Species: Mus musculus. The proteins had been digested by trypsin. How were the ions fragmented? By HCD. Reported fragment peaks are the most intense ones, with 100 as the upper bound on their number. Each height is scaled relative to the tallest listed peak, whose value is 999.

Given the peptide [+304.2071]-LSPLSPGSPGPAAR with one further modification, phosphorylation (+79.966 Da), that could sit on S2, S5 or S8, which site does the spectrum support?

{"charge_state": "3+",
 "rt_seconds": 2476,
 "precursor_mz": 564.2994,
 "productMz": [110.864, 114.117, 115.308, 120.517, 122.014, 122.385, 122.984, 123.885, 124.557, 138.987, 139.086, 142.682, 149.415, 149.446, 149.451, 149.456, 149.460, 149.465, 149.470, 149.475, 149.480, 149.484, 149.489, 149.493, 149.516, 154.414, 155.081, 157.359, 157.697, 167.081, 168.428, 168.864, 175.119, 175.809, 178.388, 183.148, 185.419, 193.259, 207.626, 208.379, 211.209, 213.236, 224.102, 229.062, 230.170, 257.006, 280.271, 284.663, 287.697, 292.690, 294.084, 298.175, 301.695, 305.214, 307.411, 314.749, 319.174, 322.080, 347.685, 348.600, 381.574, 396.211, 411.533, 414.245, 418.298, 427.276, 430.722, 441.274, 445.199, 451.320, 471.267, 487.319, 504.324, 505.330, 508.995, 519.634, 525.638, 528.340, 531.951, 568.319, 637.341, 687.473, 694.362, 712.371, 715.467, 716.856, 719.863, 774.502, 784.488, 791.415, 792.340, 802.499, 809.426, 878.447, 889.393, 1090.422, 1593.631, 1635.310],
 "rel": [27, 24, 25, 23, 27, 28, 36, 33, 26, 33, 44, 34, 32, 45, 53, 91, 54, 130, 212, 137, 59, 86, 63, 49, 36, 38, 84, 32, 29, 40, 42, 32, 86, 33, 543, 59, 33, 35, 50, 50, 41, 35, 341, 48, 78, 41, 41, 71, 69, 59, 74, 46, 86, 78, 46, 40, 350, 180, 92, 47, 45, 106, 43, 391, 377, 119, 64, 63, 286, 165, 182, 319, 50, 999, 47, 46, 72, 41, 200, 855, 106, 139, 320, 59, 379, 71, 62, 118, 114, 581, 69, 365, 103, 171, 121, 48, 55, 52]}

The modified site is S8, giving [+304.2071]-LSPLSPGS[+79.9663]PGPAAR. y9++ at 445.199, b5+ at 802.499 and y9+ at 889.393 can be explained by S8 but not by S5. Placement on S8 fits b2+ at 505.330, b4+ at 715.467 and b5+ at 802.499; placement on S2 does not.

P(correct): 0.99
Matched peaks: 175.12 -> y1+, 414.25 -> y4+, 207.63 -> y4++, 471.27 -> y5+, 568.32 -> y6+, 284.66 -> y6++, 792.34 -> y8+, 889.39 -> y9+, 445.20 -> y9++, 418.30 -> b1+, 505.33 -> b2+, 715.47 -> b4+, 802.50 -> b5+, 637.34 -> y7-H3PO4+, 319.17 -> y7-H3PO4++, 694.36 -> y8-H3PO4+, 347.69 -> y8-H3PO4++, 791.42 -> y9-H3PO4+, 396.21 -> y9-H3PO4++, 878.45 -> y10-H3PO4+, 487.32 -> b2-H2O+, 784.49 -> b5-H2O+, 687.47 -> a4+, 774.50 -> a5+, 155.08 -> PG internal, 298.18 -> SPL internal, 322.08 -> PGS[+79.9663] internal, 305.21 -> cleaved tag